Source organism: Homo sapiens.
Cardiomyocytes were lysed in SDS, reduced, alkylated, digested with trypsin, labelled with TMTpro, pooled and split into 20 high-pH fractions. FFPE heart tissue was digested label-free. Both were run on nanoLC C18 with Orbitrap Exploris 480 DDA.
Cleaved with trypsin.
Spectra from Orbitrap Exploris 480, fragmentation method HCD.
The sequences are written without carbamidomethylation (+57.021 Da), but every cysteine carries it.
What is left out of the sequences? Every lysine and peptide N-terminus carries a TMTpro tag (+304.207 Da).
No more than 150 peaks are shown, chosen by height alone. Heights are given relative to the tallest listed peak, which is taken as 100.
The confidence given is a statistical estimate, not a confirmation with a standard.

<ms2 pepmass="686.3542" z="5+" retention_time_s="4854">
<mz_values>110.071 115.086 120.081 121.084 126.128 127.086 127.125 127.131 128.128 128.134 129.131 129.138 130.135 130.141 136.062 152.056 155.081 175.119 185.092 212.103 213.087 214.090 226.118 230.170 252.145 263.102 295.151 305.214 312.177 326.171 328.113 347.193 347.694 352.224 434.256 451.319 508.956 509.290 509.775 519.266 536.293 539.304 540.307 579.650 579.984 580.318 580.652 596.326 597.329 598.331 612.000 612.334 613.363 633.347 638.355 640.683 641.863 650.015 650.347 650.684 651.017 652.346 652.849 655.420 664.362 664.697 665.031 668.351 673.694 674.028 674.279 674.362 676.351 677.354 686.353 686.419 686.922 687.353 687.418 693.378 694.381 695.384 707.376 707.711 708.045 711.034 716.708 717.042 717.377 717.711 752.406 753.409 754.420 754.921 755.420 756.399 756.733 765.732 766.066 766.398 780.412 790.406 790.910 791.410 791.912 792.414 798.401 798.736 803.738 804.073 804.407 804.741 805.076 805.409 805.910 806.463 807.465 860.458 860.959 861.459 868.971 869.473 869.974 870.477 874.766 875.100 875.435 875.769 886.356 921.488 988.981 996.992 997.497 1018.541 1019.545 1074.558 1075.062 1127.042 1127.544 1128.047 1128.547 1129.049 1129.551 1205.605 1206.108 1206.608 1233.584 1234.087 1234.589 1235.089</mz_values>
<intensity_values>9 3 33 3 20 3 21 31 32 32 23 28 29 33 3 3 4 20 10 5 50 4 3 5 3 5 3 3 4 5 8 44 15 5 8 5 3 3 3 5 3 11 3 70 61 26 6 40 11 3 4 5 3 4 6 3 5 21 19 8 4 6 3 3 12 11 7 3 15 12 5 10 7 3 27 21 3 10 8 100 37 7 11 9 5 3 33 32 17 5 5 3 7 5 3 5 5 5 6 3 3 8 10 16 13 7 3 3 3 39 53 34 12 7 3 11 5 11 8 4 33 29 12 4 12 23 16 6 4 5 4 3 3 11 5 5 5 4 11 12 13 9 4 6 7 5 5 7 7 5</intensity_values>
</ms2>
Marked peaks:
y1 175.119
y2 312.177
y5 539.304
y6 596.326
y7 693.378
y7 2+ 347.193
y8 806.463
y9 921.488
y10 1018.541
y10 2+ 509.775
b1 434.256
b3 2+ 352.224
b11 3+ 508.956
b13 2+ 868.971
b13 3+ 579.650
b14 3+ 612.000
b15 3+ 650.015
b16 3+ 673.694
b17 2+ 1074.558
b17 3+ 716.708
b18 3+ 765.732
b19 2+ 1205.605
b19 3+ 804.073
b21 3+ 874.766
y2-NH3 295.151
y7-NH3 676.351
b9-NH3 2+ 641.863
b11-NH3 2+ 754.420
b13-NH3 2+ 860.458
prec 5+ 686.353
int. PG-CO 127.086
int. PG 155.081
int. PD-CO 185.092
int. PN 212.103
int. PD 213.087
int. PQ 226.118
int. FD 263.102
int. PDL 326.171
int. DPD 328.113
int. PGGGLH 519.266
int. PNAEFD 674.279
imm. H 110.071
imm. F 120.081
whole tag 305.214
reporter 126.128
reporter 127.125
reporter 127.131
reporter 128.128
reporter 128.134
reporter 129.131
reporter 129.138
reporter 130.135
reporter 130.141
imm. F isotope 121.084
int. PD isotope 214.090
y7 2+ isotope 347.694
b11 3+ isotope 509.290
y5 isotope 540.307
b13 3+ isotope 579.984
b13 3+ 2nd isotope 580.318
b13 3+ 3rd isotope 580.652
y6 isotope 597.329
y6 2nd isotope 598.331
b14 3+ isotope 612.334
b15 3+ isotope 650.347
b15 3+ 2nd isotope 650.684
b15 3+ 3rd isotope 651.017
b16 3+ isotope 674.028
b16 3+ 2nd isotope 674.362
y7-NH3 isotope 677.354
y7 isotope 694.381
y7 2nd isotope 695.384
b17 3+ isotope 717.042
b17 3+ 2nd isotope 717.377
b17 3+ 3rd isotope 717.711
b11-NH3 2+ isotope 754.921
b11-NH3 2+ 2nd isotope 755.420
b18 3+ isotope 766.066
b18 3+ 2nd isotope 766.398
b19 3+ isotope 804.407
b19 3+ 2nd isotope 804.741
b19 3+ 3rd isotope 805.076
y8 isotope 807.465
b13-NH3 2+ isotope 860.959
b13-NH3 2+ 2nd isotope 861.459
b13 2+ isotope 869.473
b13 2+ 2nd isotope 869.974
b13 2+ 3rd isotope 870.477
b21 3+ isotope 875.100
b21 3+ 2nd isotope 875.435
b21 3+ 3rd isotope 875.769
y10 isotope 1019.545
b17 2+ isotope 1075.062
b19 2+ isotope 1206.108
b19 2+ 2nd isotope 1206.608
Proposed sequence: ELRPQGSARPQPDPNAEFDPDLPGGGLHR - very strong
Elemental formula: C142[13C]7H232N44[15N]2O47 | Theoretical neutral mass: 3426.7354 Da | Mass error: -0.2 ppm | Intensity explained: 82% | Backbone bonds with an ion: 17 of 28 | Protein: Zinc finger protein 593 (ZNF593, O00488) | Residues: 34-62 | Order not shown by the fragments: L2-R3, P4-Q11, P12-D13, G25-L27